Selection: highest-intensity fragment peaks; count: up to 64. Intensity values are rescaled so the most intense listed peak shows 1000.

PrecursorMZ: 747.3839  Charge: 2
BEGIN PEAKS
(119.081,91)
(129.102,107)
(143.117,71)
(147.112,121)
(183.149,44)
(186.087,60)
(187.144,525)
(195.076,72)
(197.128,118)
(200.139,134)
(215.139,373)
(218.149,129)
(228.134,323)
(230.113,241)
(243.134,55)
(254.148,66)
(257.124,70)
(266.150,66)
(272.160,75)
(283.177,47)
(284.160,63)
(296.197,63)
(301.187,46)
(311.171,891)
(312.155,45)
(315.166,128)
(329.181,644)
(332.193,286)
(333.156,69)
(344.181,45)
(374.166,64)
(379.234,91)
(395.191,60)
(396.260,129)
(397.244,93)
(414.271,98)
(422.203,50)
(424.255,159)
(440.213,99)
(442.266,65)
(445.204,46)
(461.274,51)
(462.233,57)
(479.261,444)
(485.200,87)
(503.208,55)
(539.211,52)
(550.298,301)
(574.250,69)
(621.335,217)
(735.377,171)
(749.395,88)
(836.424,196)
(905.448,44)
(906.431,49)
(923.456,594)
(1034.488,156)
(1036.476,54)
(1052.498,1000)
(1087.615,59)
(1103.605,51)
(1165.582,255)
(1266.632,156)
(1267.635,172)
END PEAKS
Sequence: GGITIESTNAAFNAK 0.99
Molecular formula: C64H104N18O23
Monoisotopic mass: 1492.7522 Da
Share of listed intensity explained: 81%
Cleavages seen: 12 of 14
Observed mass: 1492.753 Da
Residues whose order the peaks leave open: G1-I3
Interpreted peaks:
129.102	y1-18
147.112	y1
186.087	internal NA
187.144	internal IT-28
197.128	internal IT-18
200.139	a3
215.139	internal IT
218.149	y2
228.134	b3
243.134	internal IE
254.148	internal GIT-18
257.124	internal NAA
272.160	internal GIT
301.187	a4
311.171	b4-18
315.166	y3-17
329.181	b4
332.193	y3
333.156	internal AFN
344.181	internal TIE
374.166	internal STNA
414.271	a5
424.255	b5-18
442.266	b5
462.233	y9^2
479.261	y4
550.298	y5
621.335	y6
735.377	y7
836.424	y8
905.448	y9-18
906.431	y9-17
923.456	y9
1034.488	y10-18
1052.498	y10
1165.582	y11
1266.632	y12
1267.635	y12 isotope

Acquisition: The material is from Prevotella intermedia ATCC 25611 = DSM 20706. Sample details: strain: ATCC 25611; medium: brain-heart infusion and tryptic soy broth with hemin, vitamin K and cysteine; time: 24 h growth. The digesting enzyme was trypsin. MS/MS acquired on Orbitrap Fusion Lumos.